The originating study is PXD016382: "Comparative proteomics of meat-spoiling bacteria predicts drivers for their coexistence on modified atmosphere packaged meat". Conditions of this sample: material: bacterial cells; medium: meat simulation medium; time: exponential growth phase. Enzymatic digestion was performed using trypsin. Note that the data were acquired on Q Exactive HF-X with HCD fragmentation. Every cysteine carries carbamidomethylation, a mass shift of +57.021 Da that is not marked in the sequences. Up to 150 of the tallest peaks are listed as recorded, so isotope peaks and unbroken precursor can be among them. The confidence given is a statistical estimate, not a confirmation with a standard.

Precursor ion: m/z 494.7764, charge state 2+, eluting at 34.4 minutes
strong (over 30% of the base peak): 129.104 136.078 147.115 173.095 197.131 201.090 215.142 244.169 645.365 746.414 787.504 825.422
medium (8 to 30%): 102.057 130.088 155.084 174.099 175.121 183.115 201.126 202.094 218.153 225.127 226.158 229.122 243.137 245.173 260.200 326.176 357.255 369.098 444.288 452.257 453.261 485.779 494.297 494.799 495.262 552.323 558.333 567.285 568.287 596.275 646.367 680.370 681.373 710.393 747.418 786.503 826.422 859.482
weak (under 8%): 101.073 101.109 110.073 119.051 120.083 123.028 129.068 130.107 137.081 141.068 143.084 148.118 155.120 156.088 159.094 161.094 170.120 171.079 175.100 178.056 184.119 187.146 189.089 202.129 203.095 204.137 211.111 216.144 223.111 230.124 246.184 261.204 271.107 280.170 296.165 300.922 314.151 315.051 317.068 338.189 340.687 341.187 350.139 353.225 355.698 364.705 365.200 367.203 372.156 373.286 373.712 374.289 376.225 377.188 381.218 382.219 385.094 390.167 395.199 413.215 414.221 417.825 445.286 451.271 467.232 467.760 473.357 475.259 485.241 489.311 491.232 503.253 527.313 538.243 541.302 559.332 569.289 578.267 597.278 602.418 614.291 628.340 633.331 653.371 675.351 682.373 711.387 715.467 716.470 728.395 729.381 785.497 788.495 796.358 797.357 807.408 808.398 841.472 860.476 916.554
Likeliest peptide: ELTSNSLPK (prob. 99%)
Mods: none
Monoisotopic mass: 987.5237 Da
Explained intensity: 36%
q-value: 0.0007
Measured neutral mass: 987.538 Da
Fragment ions: 101.109 -> Imm-K | 102.057 -> a1 | 129.104 -> y1-H2O | 130.088 -> y1-NH3 | 130.107 -> y1-H2O isotope | 147.115 -> y1 | 148.118 -> y1 isotope | 215.142 -> a2 | 216.144 -> a2 isotope | 225.127 -> b2-H2O | 226.158 -> y2-H2O | 243.137 -> b2 | 244.169 -> y2 | 245.173 -> y2 isotope | 326.176 -> b3-H2O | 357.255 -> y3 | 364.705 -> y7-H2O^2 | 365.200 -> y7-NH3^2 | 373.712 -> y7^2 | 390.167 -> int(TSNS) | 444.288 -> y4 | 541.302 -> y5-NH3 | 558.333 -> y5 | 559.332 -> y5 isotope | 614.291 -> b6-H2O | 628.340 -> y6-NH3 | 645.365 -> y6 | 646.367 -> y6 isotope | 729.381 -> y7-NH3 | 746.414 -> y7 | 747.418 -> y7 isotope